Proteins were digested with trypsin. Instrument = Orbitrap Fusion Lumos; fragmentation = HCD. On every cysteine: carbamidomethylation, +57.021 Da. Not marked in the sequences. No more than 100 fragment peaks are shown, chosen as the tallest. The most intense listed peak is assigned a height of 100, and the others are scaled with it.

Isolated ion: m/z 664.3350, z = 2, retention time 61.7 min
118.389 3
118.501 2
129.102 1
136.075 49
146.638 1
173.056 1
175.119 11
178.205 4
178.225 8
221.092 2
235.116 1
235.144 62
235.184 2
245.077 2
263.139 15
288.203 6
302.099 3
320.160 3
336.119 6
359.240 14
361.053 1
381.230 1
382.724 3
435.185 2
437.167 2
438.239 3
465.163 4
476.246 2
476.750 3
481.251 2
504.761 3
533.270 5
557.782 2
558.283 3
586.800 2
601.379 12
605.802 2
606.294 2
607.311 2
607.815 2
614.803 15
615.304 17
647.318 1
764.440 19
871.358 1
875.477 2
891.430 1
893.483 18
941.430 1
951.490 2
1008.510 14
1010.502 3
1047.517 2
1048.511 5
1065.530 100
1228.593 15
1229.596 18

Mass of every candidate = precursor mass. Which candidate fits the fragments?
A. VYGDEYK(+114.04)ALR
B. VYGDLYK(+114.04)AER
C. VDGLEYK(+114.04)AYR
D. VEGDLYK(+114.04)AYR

Select A (VYGDEYK(+114.04)ALR). Matched ions (b and y): 16 for A, 11 for B, 3 for C and 3 for D.

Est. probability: 0.99
Peak annotations: 136.075 is imm. Y; 173.056 is int. GD; 175.119 is y1; 221.092 is int. YG; 235.144 is a2; 245.077 is int. DE; 263.139 is b2; 288.203 is y2; 302.099 is int. GDE; 320.160 is b3; 336.119 is int. YGD; 359.240 is y3; 382.724 is y5(2+); 435.185 is b4; 438.239 is y6-H2O(2+); 465.163 is int. YGDE; 504.761 is y7(2+); 533.270 is y8(2+); 601.379 is y4; 605.802 is y9-H2O(2+); 606.294 is y9-NH3(2+); 614.803 is y9(2+); 615.304 is y9(2+)+i; 764.440 is y5; 875.477 is y6-H2O; 893.483 is y6; 1008.510 is y7; 1047.517 is y8-H2O; 1048.511 is y8-NH3; 1065.530 is y8; 1228.593 is y9; 1229.596 is y9+i